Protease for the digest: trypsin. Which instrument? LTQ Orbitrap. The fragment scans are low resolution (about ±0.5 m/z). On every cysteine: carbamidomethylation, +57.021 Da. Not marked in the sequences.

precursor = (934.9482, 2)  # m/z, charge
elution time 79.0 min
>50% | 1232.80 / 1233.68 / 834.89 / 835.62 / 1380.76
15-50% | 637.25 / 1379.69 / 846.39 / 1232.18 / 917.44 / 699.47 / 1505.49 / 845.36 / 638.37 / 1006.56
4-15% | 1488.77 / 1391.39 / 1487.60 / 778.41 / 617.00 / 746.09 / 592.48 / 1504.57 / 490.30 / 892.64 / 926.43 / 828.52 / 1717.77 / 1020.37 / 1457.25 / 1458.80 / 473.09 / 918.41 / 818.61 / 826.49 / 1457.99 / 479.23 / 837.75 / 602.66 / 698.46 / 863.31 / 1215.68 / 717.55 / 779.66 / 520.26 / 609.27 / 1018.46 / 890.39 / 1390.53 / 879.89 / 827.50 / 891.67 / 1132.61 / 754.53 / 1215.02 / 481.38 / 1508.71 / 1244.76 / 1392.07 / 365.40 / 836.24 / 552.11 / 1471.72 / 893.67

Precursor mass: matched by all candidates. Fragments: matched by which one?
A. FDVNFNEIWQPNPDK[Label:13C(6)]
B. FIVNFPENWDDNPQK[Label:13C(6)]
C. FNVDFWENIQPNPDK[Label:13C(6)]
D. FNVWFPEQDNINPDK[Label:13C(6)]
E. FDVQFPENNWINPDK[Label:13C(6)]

E fits best. b and y ions that find a matching peak: 7 for A, 1 for B, 6 for C, 7 for D and 15 for E.

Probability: 0.99
Fragment assignments: [(365.40, "y3"), (473.09, "b4-NH3"), (479.23, "y4"), (490.30, "b4"), (592.48, "y5"), (609.27, "a5"), (617.00, "y10²⁺"), (637.25, "b5"), (638.37, "b5 iso1"), (717.55, "b6-NH3"), (754.53, "y12²⁺"), (778.41, "y6"), (845.36, "b7-H2O"), (846.39, "b7-NH3"), (863.31, "b7"), (892.64, "y7"), (893.67, "y7 iso1"), (1006.56, "y8"), (1215.68, "y10-NH3"), (1232.80, "y10"), (1233.68, "y10 iso1"), (1379.69, "y11"), (1390.53, "b11"), (1487.60, "b12-NH3"), (1488.77, "b12-NH3 iso1"), (1504.57, "b12")]